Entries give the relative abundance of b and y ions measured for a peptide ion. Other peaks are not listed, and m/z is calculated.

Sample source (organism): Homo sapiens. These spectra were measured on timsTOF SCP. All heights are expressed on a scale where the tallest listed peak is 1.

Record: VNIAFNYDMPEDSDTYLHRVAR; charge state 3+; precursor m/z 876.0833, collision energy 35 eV
214.119 0.52 <b2>
327.203 0.16 <b3>
398.240 1.00 <b4>
457.770 0.55 <y7²⁺>
508.293 0.65 <y8²⁺>
638.385 0.21 <y5>
659.351 0.36 <b6>
779.884 0.67 <y13²⁺>
845.404 0.50 <y14²⁺>
902.918 0.45 <y15²⁺>
984.449 0.42 <y16²⁺>
1115.005 0.37 <y18²⁺>

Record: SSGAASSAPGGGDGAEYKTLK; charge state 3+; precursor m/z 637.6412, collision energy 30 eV
232.093 0.51 <b3>
303.130 0.67 <b4>
361.245 0.32 <y3>
374.167 0.65 <b5>
426.745 0.27 <y7²⁺>
455.256 0.36 <y8²⁺>
461.199 0.31 <b6>
489.340 0.23 <y4>
541.280 0.36 <y10²⁺>
548.231 0.19 <b7>
569.791 0.31 <y11²⁺>
598.301 0.59 <y12²⁺>
619.268 0.25 <b8>
646.828 1.00 <y13²⁺>
652.403 0.10 <y5>
682.346 0.68 <y14²⁺>
725.862 0.52 <y15²⁺>
769.378 0.74 <y16²⁺>
781.445 0.16 <y6>
804.897 0.42 <y17²⁺>
852.483 0.16 <y7>
868.926 0.29 <y19²⁺>
909.504 0.09 <y8>
1195.595 0.15 <y12>
1363.685 0.19 <y14>

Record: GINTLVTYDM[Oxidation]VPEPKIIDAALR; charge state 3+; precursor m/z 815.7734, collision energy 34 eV
285.156 0.73 <b3>
359.240 0.44 <y3>
386.203 1.00 <b4>
386.240 0.51 <y7²⁺>
430.277 0.44 <y4>
498.814 0.69 <y9²⁺>
499.287 0.73 <b5>
545.304 0.31 <y5>
598.356 0.64 <b6>
611.861 0.55 <y11²⁺>
658.388 0.36 <y6>
699.404 0.79 <b7>
734.913 0.57 <y13²⁺>
771.472 0.70 <y7>
792.427 0.50 <y14²⁺>
873.958 0.44 <y15²⁺>
924.482 0.61 <y16²⁺>
974.016 0.44 <y17²⁺>
1030.558 0.39 <y18²⁺>
1081.082 0.08 <y19²⁺>
1222.715 0.36 <y11>

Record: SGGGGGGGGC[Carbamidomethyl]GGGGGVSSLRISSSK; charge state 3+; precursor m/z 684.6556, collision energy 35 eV
321.177 0.88 <y3>
408.209 0.59 <y4>
544.211 0.81 <b9>
617.841 0.71 <y13²⁺>
646.352 1.00 <y14²⁺>
674.863 0.91 <y15²⁺>
754.878 0.42 <y16²⁺>
811.899 0.61 <y18²⁺>
840.410 0.68 <y19²⁺>
877.510 0.27 <y8>
964.542 0.27 <y9>

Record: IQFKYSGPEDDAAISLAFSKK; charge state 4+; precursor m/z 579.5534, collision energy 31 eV
242.150 0.42 <b2>
362.240 0.55 <y3>
384.208 0.76 <b6²⁺>
389.218 0.17 <b3>
390.734 0.44 <y7²⁺>
447.276 0.30 <y8²⁺>
461.245 0.31 <b8²⁺>
482.795 0.41 <y9²⁺>
509.308 0.52 <y4>
525.766 0.40 <b9²⁺>
580.345 1.00 <y5>
583.280 0.28 <b10²⁺>
640.793 0.35 <b11²⁺>
676.312 0.78 <b12²⁺>
680.377 0.15 <b5>
693.429 0.36 <y6>
711.830 0.67 <b13²⁺>
746.388 0.16 <y14²⁺>
767.409 0.06 <b6>
774.899 0.38 <y15²⁺>
780.461 0.46 <y7>
811.888 0.26 <b15²⁺>
824.430 0.35 <b7>
893.545 0.21 <y8>
964.583 0.34 <y9>

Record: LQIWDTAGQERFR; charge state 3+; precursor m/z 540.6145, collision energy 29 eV
242.150 0.24 <b2>
322.187 0.34 <y2>
396.709 0.30 <y6²⁺>
432.228 0.30 <y7²⁺>
478.288 0.13 <y3>
482.752 0.57 <y8²⁺>
540.265 0.37 <y9²⁺>
541.313 0.11 <b4>
607.331 0.03 <y4>
633.305 1.00 <y10²⁺>
689.847 0.44 <y11²⁺>
735.390 0.03 <y5>
753.876 0.24 <y12²⁺>
792.411 0.13 <y6>
964.496 0.03 <y8>
1079.523 0.13 <y9>

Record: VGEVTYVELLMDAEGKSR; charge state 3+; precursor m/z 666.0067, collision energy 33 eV
262.151 0.69 <y2>
286.140 0.80 <b3>
381.691 0.79 <y7²⁺>
385.208 0.56 <b4>
390.246 0.83 <y3>
447.211 1.00 <y8²⁺>
447.267 0.28 <y4>
486.256 0.42 <b5>
560.295 0.59 <y10²⁺>
576.310 0.37 <y5>
624.816 0.49 <y11²⁺>
647.347 0.77 <y6>
649.319 0.18 <b6>
674.350 0.63 <y12²⁺>
748.388 0.42 <b7>
755.882 0.55 <y13²⁺>
762.374 0.69 <y7>
806.406 0.10 <y14²⁺>
855.940 0.56 <y15²⁺>
877.430 0.32 <b8>
893.415 0.92 <y8>
920.461 0.54 <y16²⁺>
948.972 0.68 <y17²⁺>
1006.499 0.19 <y9>
1119.583 0.36 <y10>
1248.625 0.19 <y11>